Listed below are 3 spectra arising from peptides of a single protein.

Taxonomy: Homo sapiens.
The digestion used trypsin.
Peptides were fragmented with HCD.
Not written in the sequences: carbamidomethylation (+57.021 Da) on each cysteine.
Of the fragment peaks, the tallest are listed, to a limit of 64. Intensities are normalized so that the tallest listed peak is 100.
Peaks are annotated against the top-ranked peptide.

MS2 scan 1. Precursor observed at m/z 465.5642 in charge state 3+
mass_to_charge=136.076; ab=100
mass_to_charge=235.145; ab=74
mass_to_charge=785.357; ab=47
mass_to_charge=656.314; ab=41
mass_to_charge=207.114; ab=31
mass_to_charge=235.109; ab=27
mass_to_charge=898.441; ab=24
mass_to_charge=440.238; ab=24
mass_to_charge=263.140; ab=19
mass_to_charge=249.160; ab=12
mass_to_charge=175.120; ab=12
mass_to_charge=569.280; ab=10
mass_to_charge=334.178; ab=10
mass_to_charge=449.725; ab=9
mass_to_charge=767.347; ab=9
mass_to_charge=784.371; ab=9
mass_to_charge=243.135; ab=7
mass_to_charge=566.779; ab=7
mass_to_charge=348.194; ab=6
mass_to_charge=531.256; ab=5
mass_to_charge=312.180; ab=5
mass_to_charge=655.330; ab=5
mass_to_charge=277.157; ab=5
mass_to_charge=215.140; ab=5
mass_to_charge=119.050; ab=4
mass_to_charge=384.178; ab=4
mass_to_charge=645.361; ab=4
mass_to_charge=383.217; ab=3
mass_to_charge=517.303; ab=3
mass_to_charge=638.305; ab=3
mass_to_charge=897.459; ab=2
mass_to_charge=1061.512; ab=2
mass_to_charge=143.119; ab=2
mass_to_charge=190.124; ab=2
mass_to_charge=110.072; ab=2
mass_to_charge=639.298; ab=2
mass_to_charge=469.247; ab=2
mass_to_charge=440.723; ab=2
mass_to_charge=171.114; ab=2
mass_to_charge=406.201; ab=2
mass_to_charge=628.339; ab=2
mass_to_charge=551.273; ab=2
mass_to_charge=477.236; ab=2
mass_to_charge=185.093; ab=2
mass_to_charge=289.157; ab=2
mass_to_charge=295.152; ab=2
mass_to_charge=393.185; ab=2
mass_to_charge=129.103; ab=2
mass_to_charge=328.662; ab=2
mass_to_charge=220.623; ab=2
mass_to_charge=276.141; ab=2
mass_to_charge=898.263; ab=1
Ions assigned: 175.120: y1 +R | 312.180: y2 +H | 383.217: y3 +A | 440.238: y4 +G | 220.623: y4 2+ | 569.280: y5 +Q(+0.98) | 656.314: y6 +S | 328.662: y6 2+ | 785.357: y7 +E | 393.185: y7 2+ | 898.441: y8 +I | 449.725: y8 2+ | 1061.512: y9 +Y | 531.256: y9 2+ | 566.779: y10 2+ +A | 263.140: b2 +YV | 334.178: b3 +A | 295.152: y2-NH3 | 638.305: y6-H2O | 767.347: y7-H2O | 384.178: y7-H2O 2+ | 440.723: y8-H2O 2+ | 235.145: a2 | 143.119: int VA-CO | 171.114: int VA | 207.114: int AY-CO | 215.140: int IE-CO | 235.109: int AY | 243.135: int IE | 249.160: int YI-CO | 277.157: int YI | 348.194: int AYI | 406.201: int YIE | 477.236: int AYIE | 110.072: imm. H | 136.076: imm. Y
Candidate: YVAYIESQ(+0.98)GAHR
Certainty: very high

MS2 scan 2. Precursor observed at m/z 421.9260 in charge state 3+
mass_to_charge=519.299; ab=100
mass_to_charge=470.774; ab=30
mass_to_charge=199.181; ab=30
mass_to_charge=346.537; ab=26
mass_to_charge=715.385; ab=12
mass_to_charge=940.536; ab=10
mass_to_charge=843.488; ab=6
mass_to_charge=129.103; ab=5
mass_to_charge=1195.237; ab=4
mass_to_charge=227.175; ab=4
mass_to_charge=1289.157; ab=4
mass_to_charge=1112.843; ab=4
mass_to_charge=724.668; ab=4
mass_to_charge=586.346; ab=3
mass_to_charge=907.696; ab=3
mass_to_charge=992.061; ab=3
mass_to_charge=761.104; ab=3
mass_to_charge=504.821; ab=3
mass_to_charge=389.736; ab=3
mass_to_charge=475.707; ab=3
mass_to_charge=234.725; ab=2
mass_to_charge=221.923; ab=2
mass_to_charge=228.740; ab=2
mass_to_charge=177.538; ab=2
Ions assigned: 586.346: y4 | 715.385: y5 +E | 843.488: y6 +K | 940.536: y7 +P | 470.774: y7 2+ | 519.299: y8 2+ +P | 346.537: y8 3+ | 227.175: b2 +II | 199.181: a2
Candidate: IIPPKEWKPR
Certainty: very high

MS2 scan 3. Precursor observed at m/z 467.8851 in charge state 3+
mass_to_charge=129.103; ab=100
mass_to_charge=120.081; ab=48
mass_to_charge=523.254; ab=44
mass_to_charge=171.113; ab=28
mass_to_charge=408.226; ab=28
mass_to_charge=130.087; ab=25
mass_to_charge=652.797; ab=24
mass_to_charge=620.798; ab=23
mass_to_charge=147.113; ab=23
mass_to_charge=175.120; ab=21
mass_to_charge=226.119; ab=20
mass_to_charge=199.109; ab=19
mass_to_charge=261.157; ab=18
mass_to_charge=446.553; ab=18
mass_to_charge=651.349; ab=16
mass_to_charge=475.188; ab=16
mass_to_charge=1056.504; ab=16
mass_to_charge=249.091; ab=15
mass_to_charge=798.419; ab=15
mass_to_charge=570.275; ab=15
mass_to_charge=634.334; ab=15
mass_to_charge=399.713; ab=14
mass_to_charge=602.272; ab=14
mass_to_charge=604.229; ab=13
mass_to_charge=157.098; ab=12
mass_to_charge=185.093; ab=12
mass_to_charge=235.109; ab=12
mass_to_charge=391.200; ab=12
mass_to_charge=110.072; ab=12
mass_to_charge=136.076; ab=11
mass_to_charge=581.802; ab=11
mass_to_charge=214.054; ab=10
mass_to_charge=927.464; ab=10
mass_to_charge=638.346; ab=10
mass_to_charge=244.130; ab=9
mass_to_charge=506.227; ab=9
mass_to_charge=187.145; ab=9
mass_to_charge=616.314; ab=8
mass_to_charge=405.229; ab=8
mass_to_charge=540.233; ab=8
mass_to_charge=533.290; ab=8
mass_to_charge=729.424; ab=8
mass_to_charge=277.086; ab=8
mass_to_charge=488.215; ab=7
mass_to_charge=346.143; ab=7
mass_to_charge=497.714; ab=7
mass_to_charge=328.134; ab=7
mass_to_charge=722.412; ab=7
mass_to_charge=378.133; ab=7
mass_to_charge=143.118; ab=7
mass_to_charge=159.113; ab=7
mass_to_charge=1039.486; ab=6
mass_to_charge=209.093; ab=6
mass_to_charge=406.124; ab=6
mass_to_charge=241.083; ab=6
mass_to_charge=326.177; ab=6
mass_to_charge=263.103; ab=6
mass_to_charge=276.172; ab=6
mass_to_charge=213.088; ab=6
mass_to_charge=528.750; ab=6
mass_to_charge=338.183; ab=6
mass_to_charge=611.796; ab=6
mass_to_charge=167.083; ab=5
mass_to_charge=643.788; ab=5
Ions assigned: 147.113: y1 +K | 261.157: y2 +N | 408.226: y3 +F | 523.254: y4 +D | 651.349: y5 +K | 326.177: y5 2+ | 798.419: y6 +F | 399.713: y6 2+ | 927.464: y7 +E | 1056.504: y8 +E | 528.750: y8 2+ | 602.272: y9 2+ +M(+15.99) | 652.797: y10 2+ +T | 199.109: b2 +PT | 346.143: b3 +M(+15.99) | 475.188: b4 +E | 604.229: b5 +E | 497.714: b8 2+ +FKD | 129.103: y1-H2O | 130.087: y1-NH3 | 244.130: y2-NH3 | 391.200: y3-NH3 | 506.227: y4-NH3 | 1039.486: y8-NH3 | 570.275: y9-CH4SO 2+ | 620.798: y10-CH4SO 2+ | 643.788: y10-H2O 2+ | 328.134: b3-H2O | 540.233: b5-CH4SO | 171.113: a2 | 446.553: precursor-CH4SO 3+ | 235.109: int DF-CO | 249.091: int TM(+15.99) | 263.103: int DF | 276.172: int FK | 277.086: int M(+15.99)E | 378.133: int TM(+15.99)E | 120.081: imm. F
Candidate: PTM(+15.99)EEFKDFNK
Certainty: very high

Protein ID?
Lysine-specific demethylase 4B (KDM4B, O94953).

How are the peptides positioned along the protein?
PTMEEFKDFNK (20-30), YVAYIESQGAHR (31-42), IIPPKEWKPR (48-57).

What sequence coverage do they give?
They cover 33 of 1096 residues (3%).